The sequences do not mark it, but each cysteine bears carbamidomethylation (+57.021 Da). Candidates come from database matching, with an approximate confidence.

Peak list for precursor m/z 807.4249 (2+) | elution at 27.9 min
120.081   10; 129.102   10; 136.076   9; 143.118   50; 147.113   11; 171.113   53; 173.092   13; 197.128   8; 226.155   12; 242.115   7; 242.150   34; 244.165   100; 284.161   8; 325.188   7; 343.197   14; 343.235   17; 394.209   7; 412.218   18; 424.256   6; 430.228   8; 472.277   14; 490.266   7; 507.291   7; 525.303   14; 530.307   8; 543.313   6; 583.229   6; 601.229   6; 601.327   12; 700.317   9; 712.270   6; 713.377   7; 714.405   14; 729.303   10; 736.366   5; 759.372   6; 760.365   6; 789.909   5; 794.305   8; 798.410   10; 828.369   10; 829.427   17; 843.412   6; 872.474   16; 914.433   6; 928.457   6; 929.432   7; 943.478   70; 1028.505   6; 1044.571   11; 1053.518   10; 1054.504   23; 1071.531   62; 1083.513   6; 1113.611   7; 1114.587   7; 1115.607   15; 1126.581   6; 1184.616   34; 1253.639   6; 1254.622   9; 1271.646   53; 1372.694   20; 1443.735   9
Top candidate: GLATSLQNDLQ[Deamidated]EVPK
Certainty: 99%
Mods: deamidation on Q11
Theoretical neutral mass: 1612.8308 Da
Mass error: +2.7 ppm
Bonds covered: 12 of 14
Protein match: Spartin (SPART, Q8N0X7)
Order taken from the database: G1-L2, L10-Q11
Marked peaks:
129.102  y1-H2O
143.118  a2
147.113  y1
171.113  b2
173.092  internal AT
197.128  internal VP
226.155  y2-H2O
242.150  b3
244.165  y2
325.188  b4-H2O
343.197  b4
343.235  y3
412.218  b5-H2O
430.228  b5
472.277  y4
525.303  b6-H2O
543.313  b6
714.405  y6
798.410  prec-H2O²⁺
829.427  y7
943.478  y8
1053.518  y9-H2O
1054.504  y9-NH3
1071.531  y9
1184.616  y10
1253.639  y11-H2O
1254.622  y11-NH3
1271.646  y11
1372.694  y12
1443.735  y13

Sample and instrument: The sample under study is from Homo sapiens. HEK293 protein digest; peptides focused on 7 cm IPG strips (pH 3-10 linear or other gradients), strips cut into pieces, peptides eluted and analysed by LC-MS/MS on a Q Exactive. Experimental condition: run type: fraction series; strain: HEK293; material: cells; fraction: 08. Enzyme: trypsin. Fragmentation method: HCD.